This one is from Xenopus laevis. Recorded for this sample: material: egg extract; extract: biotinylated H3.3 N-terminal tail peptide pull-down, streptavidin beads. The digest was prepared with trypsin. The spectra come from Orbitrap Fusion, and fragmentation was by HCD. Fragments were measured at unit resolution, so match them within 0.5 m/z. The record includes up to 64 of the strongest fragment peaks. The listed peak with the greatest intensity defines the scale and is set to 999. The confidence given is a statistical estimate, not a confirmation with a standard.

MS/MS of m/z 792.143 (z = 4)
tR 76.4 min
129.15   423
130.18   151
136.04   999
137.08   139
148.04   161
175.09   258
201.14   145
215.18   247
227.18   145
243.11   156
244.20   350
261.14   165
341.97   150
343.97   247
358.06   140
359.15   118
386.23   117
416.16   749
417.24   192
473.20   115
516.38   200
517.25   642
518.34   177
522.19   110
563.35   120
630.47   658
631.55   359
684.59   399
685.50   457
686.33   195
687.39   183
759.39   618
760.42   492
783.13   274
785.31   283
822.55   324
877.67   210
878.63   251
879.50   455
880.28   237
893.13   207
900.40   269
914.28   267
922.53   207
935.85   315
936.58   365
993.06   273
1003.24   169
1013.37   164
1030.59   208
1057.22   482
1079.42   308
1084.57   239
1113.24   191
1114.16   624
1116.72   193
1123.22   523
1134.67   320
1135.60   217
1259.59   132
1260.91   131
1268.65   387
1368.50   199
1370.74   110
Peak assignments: y1 +R at 175.09 | y4 +GLA at 416.16 | y5 +T at 517.25 | y6 +L at 630.47 | y7 +E at 759.39 | y8 +Y at 922.53 | y20(2+) at 1134.67 | b2 +KD at 244.20 | b3 +N at 358.06 | b8 at 785.31 | b13 at 1370.74 | b16(2+) +HYQ at 900.40 | b18(2+) +EG at 993.06 | b20(2+) +GD at 1079.42 | b23(2+) +SYE at 1268.65 | b26(3+) +LTG at 936.58 | b23-H2O(2+) at 1259.59 | y13(2+) or b7 at 684.59 | imm Y at 136.04 | y4 isotope at 417.24 | y5 isotope at 518.34 | y6 isotope at 631.55
Likeliest peptide: KDNVAGVTLPVFEHYQEGGDSYELTGLAR - 99%
Theoretical neutral mass: 3164.5415 Da
Intensity explained: 45%
Cleavages seen: 15 of 28
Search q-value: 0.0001
Measured neutral mass: 3164.543 Da